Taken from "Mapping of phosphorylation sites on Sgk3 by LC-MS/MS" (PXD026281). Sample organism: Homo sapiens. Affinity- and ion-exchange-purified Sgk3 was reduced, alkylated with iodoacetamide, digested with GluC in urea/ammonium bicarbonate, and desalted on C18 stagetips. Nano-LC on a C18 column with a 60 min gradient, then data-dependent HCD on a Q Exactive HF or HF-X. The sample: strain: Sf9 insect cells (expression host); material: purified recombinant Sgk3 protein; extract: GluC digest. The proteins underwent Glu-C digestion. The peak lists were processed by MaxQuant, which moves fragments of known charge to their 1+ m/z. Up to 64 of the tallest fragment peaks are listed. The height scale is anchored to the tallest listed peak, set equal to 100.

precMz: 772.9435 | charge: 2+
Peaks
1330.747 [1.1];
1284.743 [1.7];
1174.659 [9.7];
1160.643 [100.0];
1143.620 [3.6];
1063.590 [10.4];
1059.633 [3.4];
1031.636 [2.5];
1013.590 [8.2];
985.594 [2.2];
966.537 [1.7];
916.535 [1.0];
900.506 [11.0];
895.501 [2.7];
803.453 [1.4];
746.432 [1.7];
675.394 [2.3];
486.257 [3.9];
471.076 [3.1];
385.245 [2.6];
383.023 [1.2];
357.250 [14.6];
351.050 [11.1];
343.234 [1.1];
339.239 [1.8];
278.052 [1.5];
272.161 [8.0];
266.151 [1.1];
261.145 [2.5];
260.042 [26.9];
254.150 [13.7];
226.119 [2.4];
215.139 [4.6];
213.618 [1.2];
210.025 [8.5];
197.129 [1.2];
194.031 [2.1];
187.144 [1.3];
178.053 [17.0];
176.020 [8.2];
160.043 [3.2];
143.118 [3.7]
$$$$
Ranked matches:
- LTGIPPAPRGVPQIE: 0.99
Formula: C70H117N19O20
Error: +0.1 ppm
Matched intensity: 59%
Fragment matches: {"187.144": "a2", "197.129": "b2-H2O", "215.139": "b2", "226.119": "int(PQ)", "254.150": "b3-H2O", "261.145": "y2", "266.151": "int(PPA)", "272.161": "b3", "357.250": "a4", "385.245": "b4", "486.257": "y4", "895.501": "y8", "966.537": "y9", "1031.636": "a11", "1059.633": "b11", "1063.590": "y10", "1143.620": "y11-NH3", "1160.643": "y11", "1284.743": "b13", "1330.747": "y13"}